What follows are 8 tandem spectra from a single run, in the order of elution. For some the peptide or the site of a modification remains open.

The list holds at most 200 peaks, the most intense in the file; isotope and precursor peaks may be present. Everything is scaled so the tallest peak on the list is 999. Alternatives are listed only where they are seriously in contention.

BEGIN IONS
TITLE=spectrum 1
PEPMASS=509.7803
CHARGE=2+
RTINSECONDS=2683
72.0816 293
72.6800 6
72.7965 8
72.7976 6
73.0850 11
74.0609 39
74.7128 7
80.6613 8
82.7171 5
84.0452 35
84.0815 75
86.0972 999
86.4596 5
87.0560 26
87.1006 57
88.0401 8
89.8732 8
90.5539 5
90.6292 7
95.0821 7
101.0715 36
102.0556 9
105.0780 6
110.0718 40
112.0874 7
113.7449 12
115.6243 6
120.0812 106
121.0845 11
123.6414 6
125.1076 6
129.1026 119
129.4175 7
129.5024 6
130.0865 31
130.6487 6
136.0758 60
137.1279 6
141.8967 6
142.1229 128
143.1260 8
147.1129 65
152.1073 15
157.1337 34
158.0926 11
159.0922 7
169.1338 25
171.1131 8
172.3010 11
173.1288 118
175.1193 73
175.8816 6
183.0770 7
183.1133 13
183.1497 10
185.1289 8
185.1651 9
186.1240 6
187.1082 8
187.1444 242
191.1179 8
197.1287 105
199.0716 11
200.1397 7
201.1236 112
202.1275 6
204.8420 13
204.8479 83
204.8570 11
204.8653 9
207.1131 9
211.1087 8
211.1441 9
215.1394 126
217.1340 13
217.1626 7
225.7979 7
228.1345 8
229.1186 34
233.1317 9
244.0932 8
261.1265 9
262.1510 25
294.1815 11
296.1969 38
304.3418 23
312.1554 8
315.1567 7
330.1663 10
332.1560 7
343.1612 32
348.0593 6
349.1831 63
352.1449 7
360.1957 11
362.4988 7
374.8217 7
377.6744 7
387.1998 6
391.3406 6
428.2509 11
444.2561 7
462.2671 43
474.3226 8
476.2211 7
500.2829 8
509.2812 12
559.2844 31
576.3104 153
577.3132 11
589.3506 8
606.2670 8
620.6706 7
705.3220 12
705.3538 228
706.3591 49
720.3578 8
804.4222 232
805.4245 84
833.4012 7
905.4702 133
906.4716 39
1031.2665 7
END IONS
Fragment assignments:
y1 +R: 175.12
y2 +S: 262.15
y3 +S: 349.18
y4 +L: 462.27
y5 +N: 576.31
y6 +E: 705.35
y7 +V: 804.42
y8 +T: 905.47
b2 +IT: 215.14
y1-NH3: 158.09
y3-NH3: 332.16
y4-H2O: 444.26
y5-NH3: 559.28
b2-H2O: 197.13
b3-H2O: 296.20
a2: 187.14
int(TV-CO): 173.13
int(TV-H2O): 183.11
int(NL-CO): 200.14
int(TV): 201.12
int(VE-H2O): 211.11
int(NL): 228.13
int(VE): 229.12
int(EN): 244.09
int(TVE-H2O): 312.16
int(TVE): 330.17
int(VEN): 343.16
V immonium: 72.08
T immonium: 74.06
E-H2O immonium: 84.05
L/I immonium: 86.10
N immonium: 87.06
E immonium: 102.06
R-NH3 immonium: 112.09
L/I immonium isotope: 87.10
int(TV) isotope: 202.13
y5 isotope: 577.31
y6 isotope: 706.36
y7 isotope: 805.42
y8 isotope: 906.47
Proposed peptides:
1. ITVENLSSR	0.99
Share of listed intensity explained: 72%
Precursor neutral mass: 1017.546 Da

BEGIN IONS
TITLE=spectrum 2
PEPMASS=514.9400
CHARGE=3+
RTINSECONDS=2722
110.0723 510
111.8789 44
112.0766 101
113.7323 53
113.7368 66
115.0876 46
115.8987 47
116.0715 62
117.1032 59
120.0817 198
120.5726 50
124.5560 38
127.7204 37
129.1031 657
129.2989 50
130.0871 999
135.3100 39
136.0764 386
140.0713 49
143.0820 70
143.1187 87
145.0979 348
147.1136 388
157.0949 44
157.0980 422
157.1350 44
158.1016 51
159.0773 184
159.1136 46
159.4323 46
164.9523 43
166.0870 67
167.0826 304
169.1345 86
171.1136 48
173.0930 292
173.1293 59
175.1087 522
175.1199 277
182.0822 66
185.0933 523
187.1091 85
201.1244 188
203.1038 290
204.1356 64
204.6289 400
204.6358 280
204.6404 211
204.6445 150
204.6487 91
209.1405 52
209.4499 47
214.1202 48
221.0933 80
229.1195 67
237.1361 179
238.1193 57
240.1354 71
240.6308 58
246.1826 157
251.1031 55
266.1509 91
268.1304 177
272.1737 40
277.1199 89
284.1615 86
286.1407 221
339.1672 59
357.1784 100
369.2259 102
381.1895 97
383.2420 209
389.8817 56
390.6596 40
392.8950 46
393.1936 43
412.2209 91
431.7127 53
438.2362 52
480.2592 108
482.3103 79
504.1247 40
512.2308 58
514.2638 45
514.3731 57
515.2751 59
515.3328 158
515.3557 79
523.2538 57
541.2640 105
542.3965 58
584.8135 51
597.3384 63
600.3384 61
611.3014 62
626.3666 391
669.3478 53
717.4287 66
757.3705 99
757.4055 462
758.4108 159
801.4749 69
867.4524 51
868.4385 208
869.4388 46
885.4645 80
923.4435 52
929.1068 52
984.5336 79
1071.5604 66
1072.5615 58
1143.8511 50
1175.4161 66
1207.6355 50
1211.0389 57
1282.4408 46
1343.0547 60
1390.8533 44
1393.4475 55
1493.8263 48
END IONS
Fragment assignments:
y1 +K: 147.11
y2 +V: 246.18
y3 +H: 383.24
y4 +V: 482.31
y6 +GS: 626.37
y7 +M: 757.41
y8 +Q: 885.46
y9 +V: 984.53
y10 +S: 1071.56
y11++ +P: 584.81
b2 +TT: 203.10
y1-H2O: 129.10
y1-NH3: 130.09
y8-H2O: 867.45
y8-NH3: 868.44
b2-H2O: 185.09
b3-H2O: 286.14
b4-H2O: 357.18
b6-H2O: 541.26
a2: 175.11
int(PSV-H2O): 266.15
int(PSV): 284.16
int(GSVH): 381.19
int(PSVQ): 412.22
H immonium: 110.07
y7 isotope: 758.41
y8-NH3 isotope: 869.44
y10 isotope: 1072.56
Proposed peptides:
1. TTTAPSVQMGSVHVK	0.90
Share of listed intensity explained: 44%
Precursor neutral mass: 1541.798 Da

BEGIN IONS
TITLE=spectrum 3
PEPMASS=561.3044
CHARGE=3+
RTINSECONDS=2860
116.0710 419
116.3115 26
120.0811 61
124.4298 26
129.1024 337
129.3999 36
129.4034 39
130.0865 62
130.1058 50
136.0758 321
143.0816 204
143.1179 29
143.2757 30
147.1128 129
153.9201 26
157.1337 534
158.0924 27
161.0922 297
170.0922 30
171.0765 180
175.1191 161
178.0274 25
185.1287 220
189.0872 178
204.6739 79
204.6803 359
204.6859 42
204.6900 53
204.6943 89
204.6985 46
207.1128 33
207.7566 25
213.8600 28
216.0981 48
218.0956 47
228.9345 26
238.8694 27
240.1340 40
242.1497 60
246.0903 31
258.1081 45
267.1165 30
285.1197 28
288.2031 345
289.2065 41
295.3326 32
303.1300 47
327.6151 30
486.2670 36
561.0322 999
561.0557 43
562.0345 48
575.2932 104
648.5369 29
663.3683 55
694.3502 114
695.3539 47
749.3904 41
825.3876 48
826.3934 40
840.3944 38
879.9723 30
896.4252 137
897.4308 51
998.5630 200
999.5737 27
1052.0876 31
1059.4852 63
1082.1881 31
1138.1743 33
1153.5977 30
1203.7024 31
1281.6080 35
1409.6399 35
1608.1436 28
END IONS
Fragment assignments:
y1 +R: 175.12
y2 +L: 288.20
y9: 998.56
y12++ +GNR: 663.37
y14++ +GD: 749.39
b2 +LA: 185.13
b3 +G: 242.15
y1-NH3: 158.09
a2: 157.13
y2 isotope: 289.21
y9 isotope: 999.57
Proposed peptides:
1. LAGDGNRPTAAQIELR	0.90
Share of listed intensity explained: 23%
Precursor neutral mass: 1680.891 Da

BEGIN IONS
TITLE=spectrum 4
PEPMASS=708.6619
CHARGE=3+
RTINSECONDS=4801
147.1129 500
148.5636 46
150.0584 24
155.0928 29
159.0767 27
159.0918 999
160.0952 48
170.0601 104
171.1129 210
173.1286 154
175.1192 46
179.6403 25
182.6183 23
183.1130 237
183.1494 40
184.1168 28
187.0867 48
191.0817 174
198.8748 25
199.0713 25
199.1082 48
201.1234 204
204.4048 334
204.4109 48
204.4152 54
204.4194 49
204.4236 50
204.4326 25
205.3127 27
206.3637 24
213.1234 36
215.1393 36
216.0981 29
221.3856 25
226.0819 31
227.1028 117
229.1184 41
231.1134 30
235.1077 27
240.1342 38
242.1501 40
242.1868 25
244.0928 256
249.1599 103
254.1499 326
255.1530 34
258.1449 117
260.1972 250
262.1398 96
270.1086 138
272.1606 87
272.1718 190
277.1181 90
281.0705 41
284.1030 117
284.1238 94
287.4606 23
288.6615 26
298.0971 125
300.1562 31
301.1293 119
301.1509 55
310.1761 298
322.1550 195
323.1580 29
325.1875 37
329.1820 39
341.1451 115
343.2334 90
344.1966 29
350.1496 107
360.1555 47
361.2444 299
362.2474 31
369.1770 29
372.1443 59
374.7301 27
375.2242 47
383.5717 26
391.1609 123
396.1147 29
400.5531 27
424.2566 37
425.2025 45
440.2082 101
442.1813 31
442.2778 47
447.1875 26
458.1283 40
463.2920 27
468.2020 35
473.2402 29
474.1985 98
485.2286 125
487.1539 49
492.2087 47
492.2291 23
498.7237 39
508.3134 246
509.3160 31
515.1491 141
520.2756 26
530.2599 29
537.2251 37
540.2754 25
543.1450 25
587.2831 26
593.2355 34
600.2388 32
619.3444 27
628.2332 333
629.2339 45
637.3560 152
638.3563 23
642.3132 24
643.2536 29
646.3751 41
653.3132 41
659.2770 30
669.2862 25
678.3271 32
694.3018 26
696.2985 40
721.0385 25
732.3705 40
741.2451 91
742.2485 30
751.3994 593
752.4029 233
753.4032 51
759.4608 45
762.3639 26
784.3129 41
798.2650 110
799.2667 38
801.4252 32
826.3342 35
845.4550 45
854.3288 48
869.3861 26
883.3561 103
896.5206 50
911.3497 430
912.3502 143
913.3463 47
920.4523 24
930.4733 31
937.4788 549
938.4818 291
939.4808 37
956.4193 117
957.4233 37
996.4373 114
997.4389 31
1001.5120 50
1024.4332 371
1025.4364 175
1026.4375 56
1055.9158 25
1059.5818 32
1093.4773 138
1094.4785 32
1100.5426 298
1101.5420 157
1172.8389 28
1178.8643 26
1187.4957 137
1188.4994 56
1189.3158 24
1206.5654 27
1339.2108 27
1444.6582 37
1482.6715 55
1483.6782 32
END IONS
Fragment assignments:
y1 +K: 147.11
y2 +L: 260.20
y3 +T: 361.24
y4 +F: 508.31
y5 +E: 637.36
y6 +N: 751.40
y7 +W: 937.48
y8 +Y: 1100.54
b2 +IG: 171.11
b4 +C(cam)H: 468.20
b5 +C(cam): 628.23
b7 +PE: 854.33
b8 +G: 911.35
b9 +L: 1024.43
b10 +Y: 1187.50
y2-H2O: 242.19
y3-H2O: 343.23
y5-H2O: 619.34
y5-H2O++: 310.18
y7-NH3: 920.45
a4: 440.21
a5: 600.24
a7: 826.33
a8: 883.36
a9: 996.44
int(PE-CO): 199.11
int(TL): 215.14
int(NE-CO): 216.10
int(NE-H2O): 226.08
int(PE): 227.10
int(NE): 244.09
int(EF): 277.12
int(PEG): 284.12
int(C(cam)H): 298.10
int(EGL): 300.16
int(WN): 301.13
int(YW-CO): 322.16
int(YW): 350.15
int(NEF): 391.16
int(C(cam)HC(cam)): 458.13
int(NEFT): 492.21
int(GC(cam)HC(cam)): 515.15
int(YWNE): 593.24
W immonium: 159.09
W immonium isotope: 160.10
int(YW-CO) isotope: 323.16
y3 isotope: 362.25
y4 isotope: 509.32
b5 isotope: 629.23
y5 isotope: 638.36
y6 isotope: 752.40
y6 2nd isotope: 753.40
b8 isotope: 912.35
b8 2nd isotope: 913.35
y7 isotope: 938.48
y7 2nd isotope: 939.48
a9 isotope: 997.44
b9 isotope: 1025.44
b9 2nd isotope: 1026.44
y8 isotope: 1101.54
b10 isotope: 1188.50
Proposed peptides:
1. IGC(cam)HC(cam)PEGLYWNEFTLK	0.99
Share of listed intensity explained: 60%
Precursor neutral mass: 2122.964 Da

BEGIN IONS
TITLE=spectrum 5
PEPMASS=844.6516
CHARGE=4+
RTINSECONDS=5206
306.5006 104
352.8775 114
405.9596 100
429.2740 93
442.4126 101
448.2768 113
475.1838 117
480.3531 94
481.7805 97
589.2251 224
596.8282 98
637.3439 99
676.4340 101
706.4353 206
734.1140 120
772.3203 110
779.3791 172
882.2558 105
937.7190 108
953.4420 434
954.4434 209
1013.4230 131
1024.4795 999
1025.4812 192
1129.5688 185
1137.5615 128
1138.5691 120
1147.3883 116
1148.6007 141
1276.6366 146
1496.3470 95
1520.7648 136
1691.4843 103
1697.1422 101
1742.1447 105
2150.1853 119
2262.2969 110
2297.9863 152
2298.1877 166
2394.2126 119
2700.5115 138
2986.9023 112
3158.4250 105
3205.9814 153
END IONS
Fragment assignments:
y4: 448.28
y7 +SED: 779.38
y9 +SS: 953.44
y10 +A: 1024.48
y11 +I: 1137.56
b11: 1148.60
int(PFDD): 475.18
int(PFDDN): 589.23
y9 isotope: 954.44
y10 isotope: 1025.48
y11 isotope: 1138.57
Proposed peptides:
1. VGGHKQDVLDVAWNPFDDNMIASSSEDTTVK	0.60
2. something else	0.40
Precursor neutral mass: 3374.577 Da

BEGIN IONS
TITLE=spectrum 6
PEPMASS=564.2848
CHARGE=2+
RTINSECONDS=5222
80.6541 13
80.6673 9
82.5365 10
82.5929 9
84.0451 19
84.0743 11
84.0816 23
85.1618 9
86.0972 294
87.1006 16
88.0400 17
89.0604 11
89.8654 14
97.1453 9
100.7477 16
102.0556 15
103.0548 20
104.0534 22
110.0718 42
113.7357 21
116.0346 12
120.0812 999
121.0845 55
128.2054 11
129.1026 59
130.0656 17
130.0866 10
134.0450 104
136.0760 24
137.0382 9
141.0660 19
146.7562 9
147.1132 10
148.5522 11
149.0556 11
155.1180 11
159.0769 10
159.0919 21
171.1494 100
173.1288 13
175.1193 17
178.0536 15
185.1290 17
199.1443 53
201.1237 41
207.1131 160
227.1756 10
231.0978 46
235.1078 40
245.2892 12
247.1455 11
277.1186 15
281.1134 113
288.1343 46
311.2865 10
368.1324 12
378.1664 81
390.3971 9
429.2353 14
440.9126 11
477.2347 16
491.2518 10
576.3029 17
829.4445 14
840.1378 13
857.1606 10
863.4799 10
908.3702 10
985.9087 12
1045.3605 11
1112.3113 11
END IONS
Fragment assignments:
y1 +D: 134.05
y2 +F: 281.11
b2 +VV: 199.14
b4 +TE: 429.24
b5 +F: 576.30
y1-H2O: 116.03
b8-H2O: 829.44
a2: 171.15
int(AS-H2O): 141.07
int(AS): 159.08
int(VT-CO): 173.13
int(IA): 185.13
int(VT): 201.12
int(SF-CO): 207.11
int(TE): 231.10
int(SF): 235.11
int(EF): 277.12
int(TEF): 378.17
int(VTEF): 477.23
int(TEFI): 491.25
E-H2O immonium: 84.05
L/I immonium: 86.10
D immonium: 88.04
E immonium: 102.06
F immonium: 120.08
L/I immonium isotope: 87.10
F immonium isotope: 121.08
Proposed peptides:
1. VVTEFIASFD	0.98
Share of listed intensity explained: 78%
Precursor neutral mass: 1126.555 Da

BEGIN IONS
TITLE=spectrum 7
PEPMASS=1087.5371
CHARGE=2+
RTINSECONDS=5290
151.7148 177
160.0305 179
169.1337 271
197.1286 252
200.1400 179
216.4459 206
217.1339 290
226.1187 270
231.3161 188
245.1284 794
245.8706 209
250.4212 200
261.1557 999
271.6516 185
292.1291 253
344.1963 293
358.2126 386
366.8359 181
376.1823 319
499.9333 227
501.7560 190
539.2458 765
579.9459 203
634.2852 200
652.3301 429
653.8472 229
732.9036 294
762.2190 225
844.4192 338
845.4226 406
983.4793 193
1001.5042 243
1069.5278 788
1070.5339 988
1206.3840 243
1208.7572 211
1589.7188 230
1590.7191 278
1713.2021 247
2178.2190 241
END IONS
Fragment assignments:
y2 +NK: 261.16
y3 +D: 376.18
y4 +Y: 539.25
y5 +L: 652.33
y14: 1589.72
b2 +VP: 197.13
b3 +F: 344.20
b10: 1001.50
a2: 169.13
int(PFL): 358.21
y14 isotope: 1590.72
Proposed peptides:
1. VPFLQSGGNTMYQVLYDNK	0.90
Share of listed intensity explained: 34%
Precursor neutral mass: 2173.060 Da

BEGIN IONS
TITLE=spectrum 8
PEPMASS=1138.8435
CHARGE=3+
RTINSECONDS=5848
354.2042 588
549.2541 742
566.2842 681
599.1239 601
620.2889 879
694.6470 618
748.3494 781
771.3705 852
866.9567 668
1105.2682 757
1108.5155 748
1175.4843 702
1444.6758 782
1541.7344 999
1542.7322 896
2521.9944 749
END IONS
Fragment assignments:
y5: 549.25
y6 +A: 620.29
y8 +GA: 748.35
y14: 1444.68
y15 +P: 1541.73
y15++: 771.37
int(PPLEE): 566.28
y15 isotope: 1542.73
Proposed peptides:
1. LGLSIDDDDEGLGDDDDLPPLEEVEGAADEASK	0.60
2. something else	0.40
Precursor neutral mass: 3413.509 Da

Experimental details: The digest was prepared with trypsin. The experiment used Q Exactive as its mass spectrometer.